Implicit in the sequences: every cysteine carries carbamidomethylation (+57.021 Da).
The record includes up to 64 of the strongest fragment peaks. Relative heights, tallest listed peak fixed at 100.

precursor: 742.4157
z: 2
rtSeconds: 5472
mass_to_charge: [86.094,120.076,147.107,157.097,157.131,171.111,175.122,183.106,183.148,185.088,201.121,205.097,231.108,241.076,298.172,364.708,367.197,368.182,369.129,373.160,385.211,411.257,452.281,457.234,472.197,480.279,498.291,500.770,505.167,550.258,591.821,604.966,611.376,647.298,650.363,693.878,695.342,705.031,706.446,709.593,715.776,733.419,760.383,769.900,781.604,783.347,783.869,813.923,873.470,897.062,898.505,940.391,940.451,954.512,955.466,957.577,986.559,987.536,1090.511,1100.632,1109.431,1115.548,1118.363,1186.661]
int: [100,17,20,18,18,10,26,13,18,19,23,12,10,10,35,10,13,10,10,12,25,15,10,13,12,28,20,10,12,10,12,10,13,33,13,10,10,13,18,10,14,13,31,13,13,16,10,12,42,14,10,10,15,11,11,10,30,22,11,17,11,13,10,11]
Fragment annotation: [(175.122, "y1 +R"), (647.298, "y5"), (760.383, "y6 +L"), (873.470, "y7 +I"), (986.559, "y8 +I"), (1186.661, "y10 +SI"), (298.172, "b3 +SPL"), (385.211, "b4 +S"), (498.291, "b5 +I"), (611.376, "b6 +I"), (367.197, "b4-H2O"), (480.279, "b5-H2O"), (706.446, "b7-H2O"), (157.097, "a2"), (733.419, "p-H2O²⁺"), (411.257, "PLSI internal"), (86.094, "Imm-L/I")]
Peptide matches:
1. SPLSIIILDDIER, probability 90%
PTMs: none; Elemental formula: C66H114N16O22; Error: -8.4 ppm; Matched intensity: 44%; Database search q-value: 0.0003; Measured neutral mass: 1482.817 Da

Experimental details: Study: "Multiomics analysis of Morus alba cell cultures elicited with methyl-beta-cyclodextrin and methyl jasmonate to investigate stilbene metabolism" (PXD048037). Organism: Morus alba. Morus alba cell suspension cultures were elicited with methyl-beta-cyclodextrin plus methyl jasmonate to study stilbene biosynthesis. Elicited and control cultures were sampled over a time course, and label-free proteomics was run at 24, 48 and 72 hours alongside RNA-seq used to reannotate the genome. Sample conditions: material: suspension culture cells; extract: total protein, phenol extraction, tryptic digest. Protease used: trypsin. Acquisition: CID on 6550 iFunnel Q-TOF LC/MS.